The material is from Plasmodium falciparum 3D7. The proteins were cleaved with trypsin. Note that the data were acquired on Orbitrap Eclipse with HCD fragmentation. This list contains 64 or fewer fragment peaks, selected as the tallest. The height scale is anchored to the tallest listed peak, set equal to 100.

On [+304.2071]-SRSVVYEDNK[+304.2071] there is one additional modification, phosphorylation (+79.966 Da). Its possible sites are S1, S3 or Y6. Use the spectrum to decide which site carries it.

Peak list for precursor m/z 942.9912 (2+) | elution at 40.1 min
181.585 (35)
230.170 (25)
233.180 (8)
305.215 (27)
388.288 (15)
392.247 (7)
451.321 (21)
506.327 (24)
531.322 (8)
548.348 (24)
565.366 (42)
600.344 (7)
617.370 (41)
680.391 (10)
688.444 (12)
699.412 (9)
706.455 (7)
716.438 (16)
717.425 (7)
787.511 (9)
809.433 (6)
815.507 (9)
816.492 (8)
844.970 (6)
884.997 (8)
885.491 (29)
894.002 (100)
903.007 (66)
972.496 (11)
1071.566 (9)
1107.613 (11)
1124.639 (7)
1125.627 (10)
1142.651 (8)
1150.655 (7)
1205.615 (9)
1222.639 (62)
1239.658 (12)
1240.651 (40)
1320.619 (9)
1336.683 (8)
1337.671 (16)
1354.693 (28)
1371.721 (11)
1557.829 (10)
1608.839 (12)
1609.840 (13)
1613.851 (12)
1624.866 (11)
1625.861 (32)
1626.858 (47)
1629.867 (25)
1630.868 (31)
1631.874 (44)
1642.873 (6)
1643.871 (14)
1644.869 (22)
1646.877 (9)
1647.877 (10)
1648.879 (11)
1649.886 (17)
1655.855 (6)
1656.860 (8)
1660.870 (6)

Compatible with b1 at 392.247 and b2 at 548.348: S3. Not compatible: S1. Agreement with y5 at 972.496 and y6 at 1071.566 is found for S3 but not for Y6. The site is S3, that is, [+304.2071]-SRS[+79.9663]VVYEDNK[+304.2071].

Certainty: firm, 99%
Peak labels:
intact tag 305.215
b1 392.247
y1 451.321
b2-NH3 531.322
b2 548.348
y2 565.366
b3-H3PO4 617.370
y3 680.391
b4-H3PO4 716.438
y4 809.433
b5-H3PO4 815.507
prec-H3PO4^2 894.002
y5 972.496
y6 1071.566
b7-H3PO4 1107.613
b8-H3PO4 1222.639
y8-H3PO4 1239.658
b8 1320.619
b9-H3PO4 1336.683